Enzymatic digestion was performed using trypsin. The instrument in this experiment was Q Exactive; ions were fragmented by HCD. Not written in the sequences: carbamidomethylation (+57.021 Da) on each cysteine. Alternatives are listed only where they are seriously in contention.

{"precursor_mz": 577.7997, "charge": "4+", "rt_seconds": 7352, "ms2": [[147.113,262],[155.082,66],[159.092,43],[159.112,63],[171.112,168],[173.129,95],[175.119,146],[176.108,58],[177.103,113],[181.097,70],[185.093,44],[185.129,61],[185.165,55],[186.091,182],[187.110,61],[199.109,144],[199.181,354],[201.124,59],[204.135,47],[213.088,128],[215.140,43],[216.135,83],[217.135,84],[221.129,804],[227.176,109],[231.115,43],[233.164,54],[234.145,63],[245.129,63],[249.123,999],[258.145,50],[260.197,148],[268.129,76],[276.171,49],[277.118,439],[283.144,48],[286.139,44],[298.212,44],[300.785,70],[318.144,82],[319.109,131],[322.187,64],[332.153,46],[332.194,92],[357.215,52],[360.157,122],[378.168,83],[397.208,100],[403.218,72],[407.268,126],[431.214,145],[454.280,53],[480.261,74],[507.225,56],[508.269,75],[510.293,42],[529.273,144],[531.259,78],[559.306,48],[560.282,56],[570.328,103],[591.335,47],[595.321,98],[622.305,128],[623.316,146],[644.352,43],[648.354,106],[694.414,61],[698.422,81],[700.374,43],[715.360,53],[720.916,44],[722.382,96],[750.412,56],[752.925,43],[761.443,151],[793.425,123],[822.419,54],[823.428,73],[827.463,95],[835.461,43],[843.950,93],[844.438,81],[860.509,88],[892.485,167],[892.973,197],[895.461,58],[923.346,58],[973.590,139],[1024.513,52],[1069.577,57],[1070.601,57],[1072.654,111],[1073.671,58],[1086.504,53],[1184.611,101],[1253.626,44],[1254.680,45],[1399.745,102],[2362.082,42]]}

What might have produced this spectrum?
FETFPTSVSKDELEKYFIK - 99%

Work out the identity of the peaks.
y1+	147.113
y3++	204.135
a2+	249.123
y2+	260.197
int PTS-H2O	268.129
b2+	277.118
int PTS	286.139
b3-H2O+	360.157
b3+	378.168
y3+	407.268
b4-H2O+	507.225
y4+	570.328
y15+++	595.321
y16+++	644.352
y10-NH3++	648.354
y5+	698.422
y11++	700.374
y13++	793.425
y6+	827.463
y14++	843.950
y15++	892.485
y8+	1069.577
y9+	1184.611
y11+	1399.745
Looks chimeric with: LLGNM[+15.9949]IVIVLGHHLGK, 3+, precursor 577.34. Ions: b2+ 227.176, y5+ 591.335, y7+ 761.443, y8+ 860.509, y9+ 973.590, y10+ 1072.654